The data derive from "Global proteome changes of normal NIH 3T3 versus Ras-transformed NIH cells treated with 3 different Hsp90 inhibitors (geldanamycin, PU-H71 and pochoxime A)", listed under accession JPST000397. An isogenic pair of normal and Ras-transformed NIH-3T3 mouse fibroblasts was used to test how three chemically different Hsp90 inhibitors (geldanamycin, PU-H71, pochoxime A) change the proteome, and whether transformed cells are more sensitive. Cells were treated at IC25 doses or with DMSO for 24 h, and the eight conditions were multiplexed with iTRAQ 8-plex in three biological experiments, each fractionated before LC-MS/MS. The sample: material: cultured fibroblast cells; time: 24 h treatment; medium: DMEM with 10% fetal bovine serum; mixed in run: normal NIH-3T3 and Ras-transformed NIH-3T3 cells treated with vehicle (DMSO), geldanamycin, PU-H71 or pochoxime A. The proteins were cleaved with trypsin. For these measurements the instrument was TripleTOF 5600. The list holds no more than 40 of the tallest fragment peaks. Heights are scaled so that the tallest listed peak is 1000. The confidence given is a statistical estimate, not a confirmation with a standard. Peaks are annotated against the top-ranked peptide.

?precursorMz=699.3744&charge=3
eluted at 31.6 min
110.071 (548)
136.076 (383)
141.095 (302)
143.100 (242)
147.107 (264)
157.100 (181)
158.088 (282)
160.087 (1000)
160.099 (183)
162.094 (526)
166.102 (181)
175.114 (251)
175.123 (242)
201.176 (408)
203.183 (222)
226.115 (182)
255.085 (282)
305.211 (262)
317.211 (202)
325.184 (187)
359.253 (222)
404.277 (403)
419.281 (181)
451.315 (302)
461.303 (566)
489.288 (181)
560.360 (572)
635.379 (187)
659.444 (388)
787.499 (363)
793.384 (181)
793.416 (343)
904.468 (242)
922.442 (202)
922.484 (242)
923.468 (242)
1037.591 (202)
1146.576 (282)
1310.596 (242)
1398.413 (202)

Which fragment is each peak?
y7 (793.416), y10 +SHE (1146.576), b1 +(+304.21)-V (404.277), b2 +G (461.303), b3 +V (560.360), b4 +V (659.444), b5 +Q (787.499), b7 +YS (1037.591), y8-H2O (904.468), immonium H (110.071), immonium Y (136.076), intact tag (305.211)

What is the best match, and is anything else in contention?
  (+304.21)-VGVVQYSHEGTFEAIR [0.99]